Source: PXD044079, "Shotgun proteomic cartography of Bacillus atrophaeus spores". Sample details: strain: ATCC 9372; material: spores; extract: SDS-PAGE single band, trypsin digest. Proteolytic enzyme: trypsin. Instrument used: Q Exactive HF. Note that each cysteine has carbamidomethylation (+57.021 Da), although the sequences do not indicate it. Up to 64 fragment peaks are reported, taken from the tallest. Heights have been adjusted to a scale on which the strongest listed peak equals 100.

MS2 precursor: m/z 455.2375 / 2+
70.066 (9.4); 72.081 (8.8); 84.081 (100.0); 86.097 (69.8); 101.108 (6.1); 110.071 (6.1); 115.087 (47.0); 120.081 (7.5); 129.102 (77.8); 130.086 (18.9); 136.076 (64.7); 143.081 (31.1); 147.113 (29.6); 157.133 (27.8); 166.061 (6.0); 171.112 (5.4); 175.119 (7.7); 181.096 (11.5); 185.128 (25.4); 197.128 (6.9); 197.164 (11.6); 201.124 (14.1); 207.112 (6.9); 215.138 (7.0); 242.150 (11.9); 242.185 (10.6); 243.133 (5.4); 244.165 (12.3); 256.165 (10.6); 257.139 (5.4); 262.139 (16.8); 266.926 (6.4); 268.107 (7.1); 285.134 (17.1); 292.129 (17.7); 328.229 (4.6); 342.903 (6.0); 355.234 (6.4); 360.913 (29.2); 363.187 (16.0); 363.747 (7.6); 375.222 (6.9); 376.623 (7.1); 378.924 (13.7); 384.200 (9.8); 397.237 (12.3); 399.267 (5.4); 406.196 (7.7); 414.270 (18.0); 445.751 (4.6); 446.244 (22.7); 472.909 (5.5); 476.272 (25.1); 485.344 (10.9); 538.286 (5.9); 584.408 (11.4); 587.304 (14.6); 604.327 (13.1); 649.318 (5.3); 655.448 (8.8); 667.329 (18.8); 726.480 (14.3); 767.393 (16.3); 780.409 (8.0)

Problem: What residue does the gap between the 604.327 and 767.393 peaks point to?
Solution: The match is tyrosine (Y): gap 163.066, residue mass 163.063.

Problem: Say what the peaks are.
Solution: 84.081: imm K-NH3, 86.097: imm L/I, 101.108: imm K, 115.087: a2+, 129.102: y1-H2O+, 130.086: y1-NH3+, 136.076: imm Y, 143.081: b2+, 147.113: y1+, 363.187: y3+, 384.200: y6++, 476.272: y4+, 587.304: y5-NH3+, 604.327: y5+, 767.393: y6+

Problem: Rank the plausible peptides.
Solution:
#1 AAYQLSEK, 0.99
Probable co-eluting peptide: KIEYLDK (2+, m/z 454.76): 242.185: b2+, 262.139: y2+, 375.222: y3+, 538.286: y4+, 667.329: y5+, 780.409: y6+